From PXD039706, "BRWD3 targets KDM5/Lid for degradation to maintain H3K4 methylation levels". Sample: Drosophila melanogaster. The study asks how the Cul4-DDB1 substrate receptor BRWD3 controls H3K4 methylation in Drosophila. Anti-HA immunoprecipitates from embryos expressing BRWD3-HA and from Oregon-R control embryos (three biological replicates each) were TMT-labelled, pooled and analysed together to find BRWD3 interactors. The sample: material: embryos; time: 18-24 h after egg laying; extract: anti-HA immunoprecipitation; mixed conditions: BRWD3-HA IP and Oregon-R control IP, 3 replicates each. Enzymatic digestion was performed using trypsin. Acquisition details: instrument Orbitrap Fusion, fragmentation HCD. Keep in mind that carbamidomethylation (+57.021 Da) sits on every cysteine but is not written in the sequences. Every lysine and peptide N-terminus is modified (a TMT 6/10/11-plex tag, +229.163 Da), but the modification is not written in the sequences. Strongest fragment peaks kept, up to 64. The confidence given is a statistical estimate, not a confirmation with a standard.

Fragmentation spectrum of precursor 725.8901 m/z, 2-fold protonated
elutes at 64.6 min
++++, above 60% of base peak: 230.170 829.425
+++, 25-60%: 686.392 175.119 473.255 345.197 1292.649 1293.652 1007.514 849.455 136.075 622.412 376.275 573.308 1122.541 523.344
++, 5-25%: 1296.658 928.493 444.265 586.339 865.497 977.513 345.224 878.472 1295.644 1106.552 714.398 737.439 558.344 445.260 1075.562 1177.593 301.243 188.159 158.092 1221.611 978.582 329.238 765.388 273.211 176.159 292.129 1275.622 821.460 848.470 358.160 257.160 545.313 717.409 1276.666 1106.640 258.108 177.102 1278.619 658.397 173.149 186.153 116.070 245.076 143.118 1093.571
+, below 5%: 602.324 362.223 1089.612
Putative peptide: VDELYQEAVR
ID confidence: 99%
Alternative assignments: -
PTMs: only the fixed ones
Chemical formula: C61[13C]4H104N15[15N]O21
Monoisotopic mass: 1449.7666 Da
Backbone bonds with an ion: 9 of 9
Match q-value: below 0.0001
Protein match: Eukaryotic translation initiation factor 3 subunit H (eIF3h, Q9U9Q4)
Species: Drosophila melanogaster
Measured neutral mass: 1449.766 Da
Ion assignments: 136.075 [imm(Y)], 158.092 [y1-17], 175.119 [y1], 230.170 [whole tag], 257.160 [y2-17], 301.243 [a1], 329.238 [b1], 345.224 [y3], 358.160 [DEL internal], 444.265 [b2], 545.313 [a3], 573.308 [b3], 602.324 [y5], 658.397 [a4], 686.392 [b4], 765.388 [y6], 821.460 [a5], 849.455 [b5], 878.472 [y7], 977.513 [b6], 1007.514 [y8], 1106.552 [b7], 1122.541 [y9], 1177.593 [b8], 1276.666 [b9]